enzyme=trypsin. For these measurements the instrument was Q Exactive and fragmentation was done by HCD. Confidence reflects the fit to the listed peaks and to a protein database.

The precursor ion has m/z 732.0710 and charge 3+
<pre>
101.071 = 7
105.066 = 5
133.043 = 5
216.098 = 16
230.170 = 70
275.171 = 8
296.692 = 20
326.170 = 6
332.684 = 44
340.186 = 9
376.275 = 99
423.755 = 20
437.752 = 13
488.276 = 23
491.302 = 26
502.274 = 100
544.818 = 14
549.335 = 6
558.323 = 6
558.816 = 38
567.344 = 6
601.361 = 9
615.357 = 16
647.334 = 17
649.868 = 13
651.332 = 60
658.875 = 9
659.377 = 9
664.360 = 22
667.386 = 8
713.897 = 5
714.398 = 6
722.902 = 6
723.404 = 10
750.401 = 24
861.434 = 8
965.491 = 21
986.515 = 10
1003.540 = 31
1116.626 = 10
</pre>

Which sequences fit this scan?
[TMT6plex]-YRDPLEIISQVC[Carbamidomethyl]DK[TMT6plex] (prob. 0.99)

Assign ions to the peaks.
502.274 b6 2+ | 376.275 y1 | 230.170 intact tag | 651.332 y3 | 332.684 b3 2+ | 558.816 b7 2+ | 1003.540 b6 | 491.302 y2 | 750.401 y4 | 664.360 b3 | 965.491 y6 | 647.334 b3-NH3 | 615.357 b8 2+ | 216.098 internal-SQ | 437.752 b5 2+ | 649.868 b9-H2O 2+ | 1116.626 b7 | 723.404 b10 2+ isotope | 986.515 b6-NH3 | 659.377 b9 2+ isotope | 658.875 b9 2+ | 340.186 internal-PLE | 861.434 y5-NH3 | 275.171 b2 2+ | 101.071 immonium Q | 722.902 b10 2+ | 549.335 b2 | 326.170 y3 2+ | 714.398 b10-H2O 2+ isotope | 133.043 immonium C(cam) | 713.897 b10-H2O 2+

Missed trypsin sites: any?
1, after R2.

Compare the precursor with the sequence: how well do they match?
Error +1.9 ppm vs. calculated m/z 732.0696.

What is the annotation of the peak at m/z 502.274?
The signal at m/z 502.274 is annotated b6 2+: the first 6 residues (YRDPLE), charge 2+.